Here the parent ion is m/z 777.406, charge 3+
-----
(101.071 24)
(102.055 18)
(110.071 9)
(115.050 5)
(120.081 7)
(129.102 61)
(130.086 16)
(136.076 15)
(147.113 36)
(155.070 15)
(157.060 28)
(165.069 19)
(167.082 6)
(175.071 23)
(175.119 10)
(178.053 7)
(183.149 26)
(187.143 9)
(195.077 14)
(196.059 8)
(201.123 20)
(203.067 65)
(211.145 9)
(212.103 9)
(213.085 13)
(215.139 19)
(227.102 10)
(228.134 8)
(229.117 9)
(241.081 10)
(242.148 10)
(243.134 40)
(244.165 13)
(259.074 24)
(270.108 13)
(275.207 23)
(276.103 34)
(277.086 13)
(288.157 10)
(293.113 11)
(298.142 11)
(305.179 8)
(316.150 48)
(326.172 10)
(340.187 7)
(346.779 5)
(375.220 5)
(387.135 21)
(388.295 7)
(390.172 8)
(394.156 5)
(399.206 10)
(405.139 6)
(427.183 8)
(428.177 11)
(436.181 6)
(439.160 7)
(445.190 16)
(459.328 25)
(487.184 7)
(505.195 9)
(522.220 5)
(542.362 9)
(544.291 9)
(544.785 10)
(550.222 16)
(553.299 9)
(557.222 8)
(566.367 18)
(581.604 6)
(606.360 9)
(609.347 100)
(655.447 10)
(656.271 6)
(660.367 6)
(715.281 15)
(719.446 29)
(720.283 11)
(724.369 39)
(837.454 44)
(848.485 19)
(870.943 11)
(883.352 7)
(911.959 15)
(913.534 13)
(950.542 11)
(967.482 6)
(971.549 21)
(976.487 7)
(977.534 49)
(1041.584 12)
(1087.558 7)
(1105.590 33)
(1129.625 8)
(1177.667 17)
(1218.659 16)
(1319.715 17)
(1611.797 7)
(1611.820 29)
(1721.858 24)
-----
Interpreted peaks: 175.119 = y1 | 399.206 = y3 | 609.347 = y5 | 305.179 = y5(2+) | 724.369 = y6 | 837.454 = y7 | 950.542 = y8 | 1177.667 = y11 | 428.177 = b5 | 715.281 = b8 | 1721.858 = b18 | 228.134 = a3 | 102.055 = E immonium | 110.071 = H immonium
Call: TGPGDSEAPIEVGGLLLDPISHR
Confidence: good, 90%
Mods: none
Molecular formula: C101H164N28O35
Intensity explained: 20%
Bond coverage: 9 of 22
Precursor neutral mass: 2329.196 Da

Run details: Protease for the digest: trypsin. Instrument: Orbitrap Fusion. Note that fragments of known charge are reported as if singly charged.